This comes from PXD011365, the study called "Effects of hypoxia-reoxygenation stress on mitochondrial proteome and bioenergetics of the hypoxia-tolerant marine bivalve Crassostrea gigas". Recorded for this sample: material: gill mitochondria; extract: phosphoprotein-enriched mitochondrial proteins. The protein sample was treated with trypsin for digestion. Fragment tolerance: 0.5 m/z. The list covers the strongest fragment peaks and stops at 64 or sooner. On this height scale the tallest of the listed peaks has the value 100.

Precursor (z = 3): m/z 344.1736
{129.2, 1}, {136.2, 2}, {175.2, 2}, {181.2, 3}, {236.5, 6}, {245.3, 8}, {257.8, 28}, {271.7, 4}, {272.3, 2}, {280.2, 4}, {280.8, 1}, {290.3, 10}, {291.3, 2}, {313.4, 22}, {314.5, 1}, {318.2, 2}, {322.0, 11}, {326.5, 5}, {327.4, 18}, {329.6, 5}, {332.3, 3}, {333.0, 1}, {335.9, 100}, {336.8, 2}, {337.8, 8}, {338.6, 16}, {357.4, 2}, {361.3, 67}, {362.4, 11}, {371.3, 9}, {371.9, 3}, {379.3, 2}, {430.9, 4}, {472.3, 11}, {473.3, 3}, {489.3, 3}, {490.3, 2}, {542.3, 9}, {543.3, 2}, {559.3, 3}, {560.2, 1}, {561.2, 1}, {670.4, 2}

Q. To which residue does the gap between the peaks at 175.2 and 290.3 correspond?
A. Difference 115.1, in line with aspartate (D) (residue mass 115.0).

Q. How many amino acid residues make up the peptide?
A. Length: 9 residues.

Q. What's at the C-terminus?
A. R, that is, arginine.

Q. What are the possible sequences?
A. IHGAYQADR
Match confidence: 0.99
Runners-up: nothing close

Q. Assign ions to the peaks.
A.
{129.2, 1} none, {136.2, 2} none, {175.2, 2} y1, {181.2, 3} none, {236.5, 6} none, {245.3, 8} y4^2, {257.8, 28} none, {271.7, 4} b5^2, {272.3, 2} none, {280.2, 4} a3, {280.8, 1} none, {290.3, 10} y2, {291.3, 2} none, {313.4, 22} none, {314.5, 1} none, {318.2, 2} none, {322.0, 11} none, {326.5, 5} none, {327.4, 18} none, {329.6, 5} none, {332.3, 3} none, {333.0, 1} none, {335.9, 100} b6^2, {336.8, 2} none, {337.8, 8} none, {338.6, 16} precursor-H2O^3, {357.4, 2} none, {361.3, 67} y3, {362.4, 11} none, {371.3, 9} b7^2, {371.9, 3} none, {379.3, 2} none, {430.9, 4} none, {472.3, 11} y4-NH3, {473.3, 3} y4-NH3 13C, {489.3, 3} y4, {490.3, 2} none, {542.3, 9} b5, {543.3, 2} b5 13C, {559.3, 3} none, {560.2, 1} none, {561.2, 1} none, {670.4, 2} none

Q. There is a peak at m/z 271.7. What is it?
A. Peak at m/z 271.7, assigned b5^2: the first 5 residues (IHGAY), charge 2+.

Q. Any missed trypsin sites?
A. No missed cleavages.

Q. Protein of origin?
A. Uncharacterized protein (CGI_10025766, K1RJI3), residues 21 to 29 (not unique: other genes encoding it, 1).